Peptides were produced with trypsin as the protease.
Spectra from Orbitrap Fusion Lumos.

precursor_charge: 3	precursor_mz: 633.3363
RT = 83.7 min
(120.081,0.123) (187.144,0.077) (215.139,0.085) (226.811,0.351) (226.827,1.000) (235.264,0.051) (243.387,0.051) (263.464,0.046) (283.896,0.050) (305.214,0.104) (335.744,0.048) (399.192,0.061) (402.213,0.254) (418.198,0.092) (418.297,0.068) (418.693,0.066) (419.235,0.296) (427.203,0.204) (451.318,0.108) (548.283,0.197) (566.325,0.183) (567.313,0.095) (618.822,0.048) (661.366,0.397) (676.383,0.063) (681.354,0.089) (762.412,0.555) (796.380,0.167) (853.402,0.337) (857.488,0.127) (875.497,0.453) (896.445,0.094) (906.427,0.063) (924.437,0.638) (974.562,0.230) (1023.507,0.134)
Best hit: [TMTpro]-NFN[Deamidated]DGAVLTIEPFR
ID confidence: 85%
Next best: [TMTpro]-N[Deamidated]FNDGAVLTIEPFR - 10%
The peaks do not settle the modification site.
Modified residues: a TMTpro tag on the N-terminus and deamidation on N3; Calculated mass: 1896.9906 Da; Intensity explained: 66%; Backbone bonds with an ion: 10 of 13; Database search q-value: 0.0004; Species: Bdellovibrio bacteriovorus
Assigned peaks (best match): 120.081 = immonium F; 187.144 = internal LT-CO; 215.139 = internal LT; 305.214 = intact tag; 402.213 = y3-NH3; 419.235 = y3; 548.283 = y4; 566.325 = b2; 661.366 = y5; 681.354 = b3; 762.412 = y6; 796.380 = b4; 853.402 = b5; 857.488 = y7-H2O; 875.497 = y7; 896.445 = a6; 906.427 = b6-H2O; 924.437 = b6; 974.562 = y8; 1023.507 = b7